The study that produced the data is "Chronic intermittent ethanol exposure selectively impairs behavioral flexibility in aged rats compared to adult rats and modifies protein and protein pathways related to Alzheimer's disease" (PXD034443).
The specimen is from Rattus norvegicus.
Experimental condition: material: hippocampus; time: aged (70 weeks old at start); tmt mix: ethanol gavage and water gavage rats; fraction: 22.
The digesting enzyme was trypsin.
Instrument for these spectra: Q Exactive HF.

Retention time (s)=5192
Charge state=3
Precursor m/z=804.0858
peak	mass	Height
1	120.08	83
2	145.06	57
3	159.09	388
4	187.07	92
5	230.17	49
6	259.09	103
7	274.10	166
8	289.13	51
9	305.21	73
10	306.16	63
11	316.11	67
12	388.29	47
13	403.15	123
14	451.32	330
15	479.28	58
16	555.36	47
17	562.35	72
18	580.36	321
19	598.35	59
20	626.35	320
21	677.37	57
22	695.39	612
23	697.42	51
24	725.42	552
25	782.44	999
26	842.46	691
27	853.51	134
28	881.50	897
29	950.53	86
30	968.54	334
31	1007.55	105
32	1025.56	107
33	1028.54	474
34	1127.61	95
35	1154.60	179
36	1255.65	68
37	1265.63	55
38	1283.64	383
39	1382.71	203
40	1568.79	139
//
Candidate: [TMTpro]-SSFVGVSGEEVWFDEK[TMTpro] 99%
Mods: a TMTpro tag on the N-terminus and a TMTpro tag on K16
Calculated monoisotopic mass: 2409.2349 Da
Precursor mass error: +0.3 ppm
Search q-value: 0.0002
From protein: Metabotropic glutamate receptor 1 (Grm1, P23385)
Location: 457-472
Stretches of unproven order: S1-S2
Annotation: 451.32 = y1+, 580.36 = y2+, 695.39 = y3+, 842.46 = y4+, 1028.54 = y5+, 1127.61 = y6+, 479.28 = b2+, 626.35 = b3+, 725.42 = b4+, 782.44 = b5+, 881.50 = b6+, 968.54 = b7+, 1025.56 = b8+, 1154.60 = b9+, 1283.64 = b10+, 1382.71 = b11+, 1568.79 = b12+, 562.35 = y2-H2O+, 677.37 = y3-H2O+, 950.53 = b7-H2O+, 1007.55 = b8-H2O+, 1265.63 = b10-H2O+, 598.35 = a3+, 697.42 = a4+, 853.51 = a6+, 1255.65 = a10+, 145.06 = internal SG, 187.07 = internal GE, 259.09 = internal EE, 274.10 = internal SGE, 316.11 = internal GEE, 403.15 = internal SGEE, 120.08 = immonium F, 159.09 = immonium W, 305.21 = whole tag